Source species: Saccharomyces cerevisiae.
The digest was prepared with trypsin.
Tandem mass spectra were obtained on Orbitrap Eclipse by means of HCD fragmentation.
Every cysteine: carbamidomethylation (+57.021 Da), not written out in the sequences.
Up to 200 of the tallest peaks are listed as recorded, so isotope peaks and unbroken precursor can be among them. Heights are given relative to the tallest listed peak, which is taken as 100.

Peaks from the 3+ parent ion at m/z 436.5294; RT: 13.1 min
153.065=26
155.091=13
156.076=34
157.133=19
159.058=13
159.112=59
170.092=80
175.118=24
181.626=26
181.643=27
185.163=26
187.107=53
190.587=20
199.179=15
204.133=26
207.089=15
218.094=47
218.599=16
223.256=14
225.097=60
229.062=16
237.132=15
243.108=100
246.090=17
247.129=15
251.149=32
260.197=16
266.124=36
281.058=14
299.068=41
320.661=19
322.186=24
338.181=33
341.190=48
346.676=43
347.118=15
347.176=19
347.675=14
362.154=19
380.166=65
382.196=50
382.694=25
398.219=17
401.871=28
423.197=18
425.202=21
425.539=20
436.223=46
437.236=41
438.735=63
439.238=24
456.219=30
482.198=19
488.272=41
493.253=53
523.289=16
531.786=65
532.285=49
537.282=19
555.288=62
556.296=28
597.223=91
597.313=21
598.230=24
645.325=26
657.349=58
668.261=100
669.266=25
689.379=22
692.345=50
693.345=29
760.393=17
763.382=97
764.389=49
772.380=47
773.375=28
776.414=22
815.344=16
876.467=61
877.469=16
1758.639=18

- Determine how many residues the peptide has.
  Residues: 11.

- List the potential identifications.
  HQDTDAFLHSH [firm, 99%]

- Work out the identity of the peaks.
  y(1) 156.076
y(3)^2 190.587
y(2)-H2O 225.097
y(2) 243.108
y(4)^2 247.129
b(2) 266.124
y(5)^2 320.661
int LHS 338.181
y(3)-H2O 362.154
y(3) 380.166
int FLH 398.219
b(4) 482.198
y(4) 493.253
b(5) 597.223
b(5) iso1 598.230
b(6) 668.261
b(6) iso1 669.266

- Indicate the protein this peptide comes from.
  Dolichyl-phosphate-mannose--protein mannosyltransferase 4 (PMT4, P46971), residues 344 to 354.